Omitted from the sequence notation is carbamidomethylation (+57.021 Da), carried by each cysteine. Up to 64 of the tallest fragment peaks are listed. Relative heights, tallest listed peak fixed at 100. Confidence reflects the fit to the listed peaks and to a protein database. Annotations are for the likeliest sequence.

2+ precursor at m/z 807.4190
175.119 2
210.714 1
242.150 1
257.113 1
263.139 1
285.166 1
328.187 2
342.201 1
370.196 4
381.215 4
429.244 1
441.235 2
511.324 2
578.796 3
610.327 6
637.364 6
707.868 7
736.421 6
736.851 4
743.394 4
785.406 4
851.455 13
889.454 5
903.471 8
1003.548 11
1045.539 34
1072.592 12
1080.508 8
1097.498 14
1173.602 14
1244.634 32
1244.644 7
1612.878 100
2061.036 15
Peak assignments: 175.119 is y1, 257.113 is b2, 342.201 is a3, 370.196 is b3, 441.235 is b4, 578.796 is y10-NH3++, 637.364 is y5, 736.421 is y6, 851.455 is y7, 1045.539 is y9, 1173.602 is y10, 1244.634 is y11
Rank 1: [Formyl]-DLIAQGHDVTLFTR, very likely, 85%
Monoisotopic mass: 1612.8209 Da
Precursor mass error: +1.6 ppm
Explained intensity: 35%
Neutral mass: 1612.823 Da

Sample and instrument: This sample is of Chlamydomonas reinhardtii origin. Sample details: material: cells, membrane-enriched pellet; treatment: control (UV-B blocked); time: 16 h; medium: High Salt Medium. Digestion of the proteins employed trypsin. The instrument in this experiment was Q Exactive HF.